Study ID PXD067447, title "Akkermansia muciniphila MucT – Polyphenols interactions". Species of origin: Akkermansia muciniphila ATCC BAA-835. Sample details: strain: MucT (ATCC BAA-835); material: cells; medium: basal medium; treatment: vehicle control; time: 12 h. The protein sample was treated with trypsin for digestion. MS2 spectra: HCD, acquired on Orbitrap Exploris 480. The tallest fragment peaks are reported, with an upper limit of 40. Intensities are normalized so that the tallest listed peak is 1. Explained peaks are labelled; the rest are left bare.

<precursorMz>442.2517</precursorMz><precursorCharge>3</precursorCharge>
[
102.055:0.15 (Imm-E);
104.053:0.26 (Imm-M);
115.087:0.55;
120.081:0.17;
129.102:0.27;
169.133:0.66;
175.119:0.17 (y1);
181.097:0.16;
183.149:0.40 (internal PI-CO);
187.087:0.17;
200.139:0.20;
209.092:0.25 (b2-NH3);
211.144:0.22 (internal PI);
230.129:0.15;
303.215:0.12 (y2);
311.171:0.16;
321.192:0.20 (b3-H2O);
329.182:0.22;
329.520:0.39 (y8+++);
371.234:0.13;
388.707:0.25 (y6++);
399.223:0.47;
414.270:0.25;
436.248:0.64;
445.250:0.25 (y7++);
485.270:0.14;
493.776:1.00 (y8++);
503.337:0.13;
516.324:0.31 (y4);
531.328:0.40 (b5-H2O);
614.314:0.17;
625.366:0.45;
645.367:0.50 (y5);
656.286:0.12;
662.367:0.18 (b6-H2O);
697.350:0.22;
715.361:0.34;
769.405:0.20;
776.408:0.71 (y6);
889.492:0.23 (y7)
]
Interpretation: QPIPLMENVKR
Match probability: 99%
Other contenders: none
Modifications: none
Precursor mass error: -0.0 ppm
Matched intensity: 50%
Bond coverage: 7 of 10
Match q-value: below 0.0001
Protein's organism: Akkermansia muciniphila
Residues whose order the peaks leave open: Q1-I3, N8-V9